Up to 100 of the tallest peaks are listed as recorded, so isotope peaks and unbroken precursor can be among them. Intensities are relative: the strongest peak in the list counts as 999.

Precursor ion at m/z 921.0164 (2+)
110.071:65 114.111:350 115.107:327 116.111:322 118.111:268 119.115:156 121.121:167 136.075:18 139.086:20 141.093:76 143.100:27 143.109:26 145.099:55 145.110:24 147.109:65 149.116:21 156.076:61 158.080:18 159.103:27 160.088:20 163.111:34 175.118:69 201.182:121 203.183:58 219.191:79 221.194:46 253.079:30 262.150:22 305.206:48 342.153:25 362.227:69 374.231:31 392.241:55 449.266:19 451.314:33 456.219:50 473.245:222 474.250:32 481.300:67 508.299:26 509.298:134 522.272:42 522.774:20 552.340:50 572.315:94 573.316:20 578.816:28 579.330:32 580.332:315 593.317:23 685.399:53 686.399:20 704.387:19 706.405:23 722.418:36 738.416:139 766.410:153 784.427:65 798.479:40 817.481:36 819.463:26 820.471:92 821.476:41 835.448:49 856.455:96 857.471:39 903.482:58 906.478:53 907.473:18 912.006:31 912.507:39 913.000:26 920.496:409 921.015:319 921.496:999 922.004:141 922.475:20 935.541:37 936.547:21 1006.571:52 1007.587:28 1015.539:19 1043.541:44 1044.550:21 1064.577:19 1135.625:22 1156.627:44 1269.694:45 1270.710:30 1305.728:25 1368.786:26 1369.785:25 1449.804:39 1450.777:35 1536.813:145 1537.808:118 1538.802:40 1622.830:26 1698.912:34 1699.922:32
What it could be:
  (itraq8)-SGSGLEAHLIVPNSR (confidence 99%)
Modifications: an iTRAQ 8-plex tag on the N-terminus | Formula: C72[13C]7H133N24[15N]O25 | Theoretical neutral mass: 1840.0110 Da | Mass error: +4.0 ppm | Intensity explained: 42% | Protein: Beta-1,3-glucan-binding protein (P81182) | Protein positions: 358-372 | Taxon: Penaeus vannamei | Residues whose order the peaks leave open: P12-N13
Peak labels: 175.12 (y1), 262.15 (y2), 473.25 (y4), 572.32 (y5), 685.40 (y6), 798.48 (y7), 935.54 (y8), 1006.57 (y9), 1135.63 (y10), 1305.73 (y12), 392.24 (b1), 449.27 (b2), 593.32 (b4), 706.41 (b5), 835.45 (b6), 906.48 (b7), 1043.54 (b8), 522.27 (b8²⁺), 1156.63 (b9), 578.82 (b9²⁺), 1269.69 (b10), 1368.79 (b11), 456.22 (y4-NH3), 508.30 (a3), 912.01 (prec-H2O²⁺), 912.51 (prec-NH3²⁺), 921.02 (prec²⁺), 110.07 (Imm-H), 114.11 (reporter), 115.11 (reporter), 116.11 (reporter), 118.11 (reporter), 119.12 (reporter), 121.12 (reporter), 474.25 (y4 iso1), 522.77 (b8²⁺ iso1), 573.32 (y5 iso1), 686.40 (y6 iso1), 907.47 (b7 iso1), 936.55 (y8 iso1), 1044.55 (b8 iso1), 1369.79 (b11 iso1)

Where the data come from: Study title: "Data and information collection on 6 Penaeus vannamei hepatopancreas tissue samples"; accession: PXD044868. The sample comes from Penaeus vannamei. Conditions of this sample: material: hepatopancreas; treatment: white spot syndrome virus infection; time: 12 h post infection. The sample was digested using trypsin. Tandem mass spectra were obtained on Q Exactive HF.